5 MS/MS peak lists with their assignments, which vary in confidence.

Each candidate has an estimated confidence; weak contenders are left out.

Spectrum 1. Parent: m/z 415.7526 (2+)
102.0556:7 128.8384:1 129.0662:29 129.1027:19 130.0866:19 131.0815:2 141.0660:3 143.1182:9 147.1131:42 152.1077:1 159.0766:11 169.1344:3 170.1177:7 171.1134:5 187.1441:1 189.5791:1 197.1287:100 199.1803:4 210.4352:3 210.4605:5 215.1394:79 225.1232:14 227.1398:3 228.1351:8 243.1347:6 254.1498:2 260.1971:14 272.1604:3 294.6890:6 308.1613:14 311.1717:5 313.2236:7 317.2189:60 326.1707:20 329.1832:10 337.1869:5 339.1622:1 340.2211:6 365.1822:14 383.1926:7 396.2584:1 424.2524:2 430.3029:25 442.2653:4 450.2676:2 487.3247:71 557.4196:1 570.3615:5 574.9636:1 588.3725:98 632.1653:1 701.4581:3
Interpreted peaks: 147.1131: y1, 260.1971: y2, 317.2189: y3, 430.3029: y4, 487.3247: y5, 588.3725: y6, 294.6890: y6++, 701.4581: y7, 243.1347: b2, 129.1027: y1-H2O, 130.0866: y1-NH3, 570.3615: y6-H2O, 225.1232: b2-H2O, 326.1707: b3-H2O, 383.1926: b4-H2O, 102.0556: a1, 215.1394: a2, 131.0815: internal-TG-CO, 141.0660: internal-TG-H2O, 143.1182: internal-GL-CO, 159.0766: internal-TG, 171.1134: internal-GL, 228.1351: internal-GLG, 254.1498: internal-ITG-H2O, 272.1604: internal-ITG, 329.1832: internal-TGLG
Best match: EITGLGLK
How sure: 0.99
Precursor mass error: -0.3 ppm
Taxon: Bacillus subtilis
Stretches of unproven order: none

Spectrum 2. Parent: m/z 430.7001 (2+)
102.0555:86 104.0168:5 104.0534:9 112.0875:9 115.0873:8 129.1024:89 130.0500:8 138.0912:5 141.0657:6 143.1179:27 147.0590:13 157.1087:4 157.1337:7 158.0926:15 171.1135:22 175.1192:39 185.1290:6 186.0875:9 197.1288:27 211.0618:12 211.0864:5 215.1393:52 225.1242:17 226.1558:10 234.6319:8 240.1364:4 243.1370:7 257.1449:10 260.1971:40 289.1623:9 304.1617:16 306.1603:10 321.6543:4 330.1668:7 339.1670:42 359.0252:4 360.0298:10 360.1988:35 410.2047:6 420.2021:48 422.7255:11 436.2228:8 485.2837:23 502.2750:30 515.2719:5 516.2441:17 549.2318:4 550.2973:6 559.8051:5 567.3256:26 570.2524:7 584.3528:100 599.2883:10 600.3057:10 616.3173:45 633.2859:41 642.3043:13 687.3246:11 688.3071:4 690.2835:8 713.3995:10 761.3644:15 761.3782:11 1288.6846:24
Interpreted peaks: 175.1192: y1, 304.1617: y2, 516.2441: y4, 690.2835: y5, 171.1135: b2, 157.1087: y1-H2O, 158.0926: y1-NH3, 143.1179: a2, 102.0555: E immonium, 112.0875: R-NH3 immonium
Best match: VAC[+71.0371]PDER
How sure: 0.55
Lower-ranked matches: another sequence or form (confidence 0.45)

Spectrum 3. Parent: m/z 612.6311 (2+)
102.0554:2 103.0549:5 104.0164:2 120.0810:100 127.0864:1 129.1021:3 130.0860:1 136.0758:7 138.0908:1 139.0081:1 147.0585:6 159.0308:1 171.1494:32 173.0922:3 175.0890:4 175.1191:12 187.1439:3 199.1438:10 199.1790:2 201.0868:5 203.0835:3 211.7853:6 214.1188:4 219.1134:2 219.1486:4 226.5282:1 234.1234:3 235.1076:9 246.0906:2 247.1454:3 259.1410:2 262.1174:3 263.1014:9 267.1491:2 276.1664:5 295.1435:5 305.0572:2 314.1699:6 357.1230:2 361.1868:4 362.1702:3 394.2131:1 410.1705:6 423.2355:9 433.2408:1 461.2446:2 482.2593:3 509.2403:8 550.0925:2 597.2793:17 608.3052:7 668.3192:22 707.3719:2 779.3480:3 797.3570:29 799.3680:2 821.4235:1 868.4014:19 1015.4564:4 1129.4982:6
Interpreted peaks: none made
Best match: no confident match

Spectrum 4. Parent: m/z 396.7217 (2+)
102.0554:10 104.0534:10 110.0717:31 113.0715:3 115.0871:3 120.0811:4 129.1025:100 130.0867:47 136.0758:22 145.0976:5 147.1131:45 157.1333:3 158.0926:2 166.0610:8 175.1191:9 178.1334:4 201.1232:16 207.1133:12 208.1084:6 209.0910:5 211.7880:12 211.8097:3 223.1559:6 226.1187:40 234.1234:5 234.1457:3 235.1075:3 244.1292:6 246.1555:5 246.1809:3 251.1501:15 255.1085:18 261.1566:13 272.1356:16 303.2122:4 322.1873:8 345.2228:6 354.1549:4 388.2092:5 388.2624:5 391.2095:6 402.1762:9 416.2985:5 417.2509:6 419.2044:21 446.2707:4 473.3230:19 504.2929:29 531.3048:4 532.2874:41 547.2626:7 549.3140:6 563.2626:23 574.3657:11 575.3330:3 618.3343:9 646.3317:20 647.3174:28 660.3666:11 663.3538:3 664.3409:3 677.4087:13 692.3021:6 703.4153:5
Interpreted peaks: none made
Best match: no reliable match

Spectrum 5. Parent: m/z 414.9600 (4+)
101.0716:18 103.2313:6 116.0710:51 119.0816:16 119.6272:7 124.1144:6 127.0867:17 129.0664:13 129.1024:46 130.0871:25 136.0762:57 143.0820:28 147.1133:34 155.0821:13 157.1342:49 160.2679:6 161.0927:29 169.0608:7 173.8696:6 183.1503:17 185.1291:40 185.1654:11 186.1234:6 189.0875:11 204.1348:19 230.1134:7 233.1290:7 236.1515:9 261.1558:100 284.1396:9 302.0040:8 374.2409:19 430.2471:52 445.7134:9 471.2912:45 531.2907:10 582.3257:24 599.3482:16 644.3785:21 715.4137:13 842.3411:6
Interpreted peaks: none made
Best match: unidentified

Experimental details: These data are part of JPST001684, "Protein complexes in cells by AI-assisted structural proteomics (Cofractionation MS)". The analysed material came from Bacillus subtilis subsp. subtilis str. 168. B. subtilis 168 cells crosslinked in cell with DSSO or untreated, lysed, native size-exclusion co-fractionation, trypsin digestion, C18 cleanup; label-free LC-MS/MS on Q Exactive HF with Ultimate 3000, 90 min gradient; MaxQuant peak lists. enzyme=trypsin.